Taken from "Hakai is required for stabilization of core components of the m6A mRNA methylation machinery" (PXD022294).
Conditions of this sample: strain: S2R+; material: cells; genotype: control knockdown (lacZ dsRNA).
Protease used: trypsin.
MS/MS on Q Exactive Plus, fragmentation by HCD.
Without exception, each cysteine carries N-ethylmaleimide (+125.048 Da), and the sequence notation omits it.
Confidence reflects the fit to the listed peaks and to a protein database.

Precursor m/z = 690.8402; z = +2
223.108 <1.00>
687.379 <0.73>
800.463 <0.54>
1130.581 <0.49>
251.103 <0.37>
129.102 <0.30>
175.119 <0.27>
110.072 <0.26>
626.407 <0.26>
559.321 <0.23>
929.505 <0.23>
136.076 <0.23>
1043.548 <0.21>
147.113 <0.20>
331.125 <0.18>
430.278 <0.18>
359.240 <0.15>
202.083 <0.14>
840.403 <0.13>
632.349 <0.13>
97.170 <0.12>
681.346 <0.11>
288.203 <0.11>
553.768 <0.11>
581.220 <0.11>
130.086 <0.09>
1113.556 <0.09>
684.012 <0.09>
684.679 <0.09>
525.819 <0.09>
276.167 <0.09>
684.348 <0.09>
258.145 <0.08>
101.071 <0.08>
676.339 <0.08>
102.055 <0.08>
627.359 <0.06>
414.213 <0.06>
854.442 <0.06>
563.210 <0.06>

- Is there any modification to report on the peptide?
  No modification to report.

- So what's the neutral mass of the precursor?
  Take the m/z, subtract 1.00728, multiply what remains by 2, and you get 1379.666 Da.

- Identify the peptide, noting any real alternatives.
  * SYSNEIQEAAIR (99%)

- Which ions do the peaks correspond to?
  175.12: y1 | 288.20: y2 | 359.24: y3 | 430.28: y4 | 559.32: y5 | 687.38: y6 | 800.46: y7 | 929.51: y8 | 1043.55: y9 | 1130.58: y10 | 251.10: b2 | 581.22: b5 | 1113.56: y10-NH3 | 563.21: b5-H2O | 223.11: a2 | 202.08: internal SN | 331.13: internal SNE | 101.07: imm(Q) | 102.06: imm(E) | 136.08: imm(Y)

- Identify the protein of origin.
  Uncharacterized protein, isoform C (CG1295, M9MRV7), residues 1195 to 1206.